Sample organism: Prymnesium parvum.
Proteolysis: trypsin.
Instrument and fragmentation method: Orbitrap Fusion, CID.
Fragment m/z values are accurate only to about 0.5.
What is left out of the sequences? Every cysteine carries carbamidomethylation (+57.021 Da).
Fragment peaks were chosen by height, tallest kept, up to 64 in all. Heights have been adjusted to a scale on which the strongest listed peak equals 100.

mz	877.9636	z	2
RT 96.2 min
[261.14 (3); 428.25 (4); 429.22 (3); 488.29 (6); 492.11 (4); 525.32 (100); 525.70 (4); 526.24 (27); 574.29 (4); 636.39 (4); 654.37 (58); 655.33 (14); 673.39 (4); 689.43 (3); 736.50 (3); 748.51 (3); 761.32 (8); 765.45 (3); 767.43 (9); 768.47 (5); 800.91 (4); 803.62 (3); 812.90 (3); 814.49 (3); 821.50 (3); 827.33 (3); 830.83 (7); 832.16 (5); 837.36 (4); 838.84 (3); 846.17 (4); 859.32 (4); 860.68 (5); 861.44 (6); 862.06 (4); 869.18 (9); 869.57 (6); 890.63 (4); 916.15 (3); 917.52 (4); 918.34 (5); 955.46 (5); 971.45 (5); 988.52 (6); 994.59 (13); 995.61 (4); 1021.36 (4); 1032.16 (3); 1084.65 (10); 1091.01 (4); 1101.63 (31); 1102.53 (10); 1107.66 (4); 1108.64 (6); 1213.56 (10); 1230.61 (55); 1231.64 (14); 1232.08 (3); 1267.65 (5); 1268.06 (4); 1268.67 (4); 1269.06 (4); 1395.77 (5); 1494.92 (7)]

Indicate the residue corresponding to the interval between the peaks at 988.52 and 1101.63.
The match is leucine or isoleucine (L/I): gap 113.11, residue mass 113.08.

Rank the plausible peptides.
IM[Oxidation]VQCLNLLEPGPVR, very high, 99%

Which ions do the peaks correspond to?
y5+: 525.32
y6+: 654.37
b10+: 1230.61
b9+: 1101.63
y6+ isotope: 655.33
b10+ isotope: 1231.64
y9+: 994.59
b10-NH3+: 1213.56
b9+ isotope: 1102.53
b9-NH3+: 1084.65
parent-H2O++: 869.18
y7+: 767.43
b6+: 761.32
y13+: 1494.92
b8+: 988.52
b4+: 488.29
y7+ isotope: 768.47
y11+: 1267.65
y12+: 1395.77
b8-NH3+: 971.45
y9+ isotope: 995.61
y6-H2O+: 636.39
y10+: 1107.66
y4+: 428.25
y14++: 821.50
b2+: 261.14

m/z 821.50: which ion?
m/z 821.50 is due to y14++, that is, the last 14 residues (MVQCLNLLEPGPVR), charge 2+.

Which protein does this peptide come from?
NADH-quinone oxidoreductase subunit D domain-containing protein (AB1Y20_019179, A0AB34JTI2), residues 331 to 345.

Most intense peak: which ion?
You are looking at y5+ at m/z 525.32, which corresponds to the last 5 residues (PGPVR), charge 1+.

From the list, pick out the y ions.
y4, y5, y6, y7, y9, y10, y11, y12, y13 and y14.